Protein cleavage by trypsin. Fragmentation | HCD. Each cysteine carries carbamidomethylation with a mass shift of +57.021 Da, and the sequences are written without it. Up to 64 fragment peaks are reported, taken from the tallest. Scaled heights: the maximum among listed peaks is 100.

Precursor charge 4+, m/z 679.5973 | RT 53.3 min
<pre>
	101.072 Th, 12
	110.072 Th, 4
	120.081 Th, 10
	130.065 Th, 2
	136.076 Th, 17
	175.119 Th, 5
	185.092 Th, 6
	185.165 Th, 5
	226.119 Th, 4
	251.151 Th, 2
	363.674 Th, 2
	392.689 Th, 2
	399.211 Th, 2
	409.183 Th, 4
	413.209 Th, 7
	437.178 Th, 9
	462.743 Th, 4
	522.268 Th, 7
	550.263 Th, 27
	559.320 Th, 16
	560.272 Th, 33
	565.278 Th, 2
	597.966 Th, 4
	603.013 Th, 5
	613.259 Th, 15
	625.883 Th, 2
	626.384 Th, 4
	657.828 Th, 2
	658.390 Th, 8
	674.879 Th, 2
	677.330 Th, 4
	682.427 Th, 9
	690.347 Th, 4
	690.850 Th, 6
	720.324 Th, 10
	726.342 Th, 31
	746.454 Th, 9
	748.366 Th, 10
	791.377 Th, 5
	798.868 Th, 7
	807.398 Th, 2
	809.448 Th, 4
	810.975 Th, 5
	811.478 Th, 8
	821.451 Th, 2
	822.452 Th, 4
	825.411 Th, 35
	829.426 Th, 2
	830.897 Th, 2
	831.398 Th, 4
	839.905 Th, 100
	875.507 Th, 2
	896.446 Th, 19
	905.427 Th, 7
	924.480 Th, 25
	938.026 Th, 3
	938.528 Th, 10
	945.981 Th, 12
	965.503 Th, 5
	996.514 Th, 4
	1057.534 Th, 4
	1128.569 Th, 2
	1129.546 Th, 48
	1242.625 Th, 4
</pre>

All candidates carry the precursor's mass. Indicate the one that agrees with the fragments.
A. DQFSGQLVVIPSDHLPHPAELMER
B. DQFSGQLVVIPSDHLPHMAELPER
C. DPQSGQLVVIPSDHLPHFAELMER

DPQSGQLVVIPSDHLPHFAELMER (C).

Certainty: 98%
Interpreted peaks: 101.072 (Imm-Q); 110.072 (Imm-H); 120.081 (Imm-F); 175.119 (y1); 185.092 (a2); 226.119 (PQ internal); 251.151 (HL internal); 437.178 (PSDH internal); 550.263 (PSDHL internal); 560.272 (y14^3+); 565.278 (y9^2+); 597.966 (y15^3+); 613.259 (b6); 677.330 (y5); 690.347 (y11^2+); 690.850 (y11^2+ iso1); 726.342 (b7); 748.366 (y6); 791.377 (y13^2+); 807.398 (b8-H2O); 825.411 (b8); 830.897 (y14-H2O^2+); 831.398 (y14-NH3^2+); 839.905 (y14^2+); 896.446 (y15^2+); 924.480 (b9); 945.981 (y16^2+); 1129.546 (y9); 1242.625 (y10)